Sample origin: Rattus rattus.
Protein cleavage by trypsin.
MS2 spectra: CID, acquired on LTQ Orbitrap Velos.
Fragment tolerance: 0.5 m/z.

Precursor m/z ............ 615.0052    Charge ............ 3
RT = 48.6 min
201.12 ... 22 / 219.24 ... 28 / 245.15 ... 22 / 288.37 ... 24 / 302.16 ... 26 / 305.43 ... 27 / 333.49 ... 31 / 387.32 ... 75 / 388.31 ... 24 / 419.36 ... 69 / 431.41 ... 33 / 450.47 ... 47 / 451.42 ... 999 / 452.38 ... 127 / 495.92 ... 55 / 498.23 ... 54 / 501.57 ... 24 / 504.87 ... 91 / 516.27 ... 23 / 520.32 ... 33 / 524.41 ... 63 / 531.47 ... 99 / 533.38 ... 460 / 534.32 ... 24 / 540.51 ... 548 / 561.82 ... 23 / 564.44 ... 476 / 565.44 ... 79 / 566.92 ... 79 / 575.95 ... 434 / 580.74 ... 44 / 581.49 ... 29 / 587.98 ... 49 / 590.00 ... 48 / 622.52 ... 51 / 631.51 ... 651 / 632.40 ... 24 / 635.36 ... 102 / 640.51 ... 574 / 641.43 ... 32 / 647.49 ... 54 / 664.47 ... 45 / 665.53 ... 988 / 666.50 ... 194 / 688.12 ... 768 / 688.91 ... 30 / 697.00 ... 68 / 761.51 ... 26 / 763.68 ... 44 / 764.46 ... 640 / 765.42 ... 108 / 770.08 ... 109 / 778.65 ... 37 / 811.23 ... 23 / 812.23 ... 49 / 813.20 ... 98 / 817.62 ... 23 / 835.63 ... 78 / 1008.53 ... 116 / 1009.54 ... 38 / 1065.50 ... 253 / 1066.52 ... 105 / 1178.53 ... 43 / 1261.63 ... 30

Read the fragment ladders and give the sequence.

The precursor m/z of 615.0052 at charge 3+ translates to a neutral mass of 1841.994 Da.

y ladder, starting at 19.018 for water plus a proton, read from the C-terminus:
y1 451.42: +432.40 = K(+304.21)
y2 564.44: +113.02 = L/I
y3 665.53: +101.09 = T
y4 778.65: +113.12 = L/I
y5 835.63: +56.98 = G
From the last y ion to the intact peptide (MH+): 1007.37 = an unassigned stretch

b series, read from the N-terminus, starting from a proton (1.007):
b1 419.36: +418.35 = N with the terminal +304.21
b2 520.32: +100.96 = T
b3 635.36: +115.04 = D
b4 764.46: +129.10 = E
b6 1008.53: +244.07 = a gap that could be D + E, or F + P, or L/I + M, or M(+15.99) + P
b7 1065.50: +56.97 = G
b8 1178.53: +113.03 = L/I
How far from the last b ion to MH+ minus water? 646.46 = an unassigned stretch

Partial sequence: [iTRAQ8plex]-NTDE[244.07]GLTLK[iTRAQ8plex]. Mass does not tell L from I, so L stands for either.

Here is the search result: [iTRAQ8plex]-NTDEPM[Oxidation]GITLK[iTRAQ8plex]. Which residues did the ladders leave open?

PM[Oxidation] weighs 244.088, for the gap of 244.07.
Peptide mass: 1842.002 Da (calculated).

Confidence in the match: 99%
Peak identities: 451.42 y1 | 665.53 y3 | 688.12 b10-H2O^2+ | 631.51 b9-H2O^2+ | 764.46 b4 | 640.51 b9^2+ | 540.51 y7^2+ | 564.44 y2 | 533.38 b7^2+ | 1065.50 b7 | 666.50 y3 isotope | 452.38 y1 isotope | 1008.53 b6 | 765.42 b4 isotope | 1066.52 b7 isotope | 635.36 b3 | 531.47 y7-H2O^2+ | 504.87 b6^2+ | 565.44 y2 isotope | 835.63 y5 | 419.36 b1 | 697.00 b10^2+ | 524.41 b7-H2O^2+ | 495.92 b6-H2O^2+ | 647.49 y3-H2O | 590.00 b8^2+ | 1178.53 b8 | 1009.54 b6 isotope | 778.65 y4 | 431.41 b5^2+ | 520.32 b2 | 333.49 y3^2+ | 1261.63 b9-H2O | 817.62 y5-H2O